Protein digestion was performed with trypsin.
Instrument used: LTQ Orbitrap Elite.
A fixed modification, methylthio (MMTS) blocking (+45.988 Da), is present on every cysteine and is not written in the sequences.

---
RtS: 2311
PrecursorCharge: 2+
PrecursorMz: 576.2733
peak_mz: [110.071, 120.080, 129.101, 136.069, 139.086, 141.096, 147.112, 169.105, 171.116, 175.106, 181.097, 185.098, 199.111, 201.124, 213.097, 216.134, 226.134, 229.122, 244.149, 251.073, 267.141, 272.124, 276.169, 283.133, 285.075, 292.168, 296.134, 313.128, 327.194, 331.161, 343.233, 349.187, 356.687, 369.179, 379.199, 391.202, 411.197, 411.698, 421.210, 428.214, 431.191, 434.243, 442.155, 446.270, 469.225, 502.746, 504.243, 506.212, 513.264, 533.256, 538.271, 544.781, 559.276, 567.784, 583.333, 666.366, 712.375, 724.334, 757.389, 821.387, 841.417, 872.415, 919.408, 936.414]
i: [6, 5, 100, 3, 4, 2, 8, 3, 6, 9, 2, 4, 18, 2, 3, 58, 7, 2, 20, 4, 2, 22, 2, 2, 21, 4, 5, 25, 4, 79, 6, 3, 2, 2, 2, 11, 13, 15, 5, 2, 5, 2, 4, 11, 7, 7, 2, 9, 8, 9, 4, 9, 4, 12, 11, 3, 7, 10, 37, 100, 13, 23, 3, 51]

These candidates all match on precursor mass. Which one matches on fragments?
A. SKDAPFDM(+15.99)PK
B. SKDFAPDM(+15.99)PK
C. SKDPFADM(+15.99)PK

C, sequence SKDPFADM(+15.99)PK.

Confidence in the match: 98%
Interpreted peaks:
m/z 129.101: y_1-H2O
m/z 821.387: y_7
m/z 331.161: b_3
m/z 216.134: b_2
m/z 936.414: y_8
m/z 757.389: y_7-CH4SO
m/z 872.415: y_8-CH4SO
m/z 199.111: b_2-NH3
m/z 411.197: y_7 2+
m/z 391.202: y_3
m/z 724.334: y_6
m/z 513.264: y_5-CH4SO
m/z 147.112: y_1
m/z 431.191: internal DPFA
m/z 120.080: Imm-F
m/z 379.199: y_7-CH4SO 2+
m/z 428.214: b_4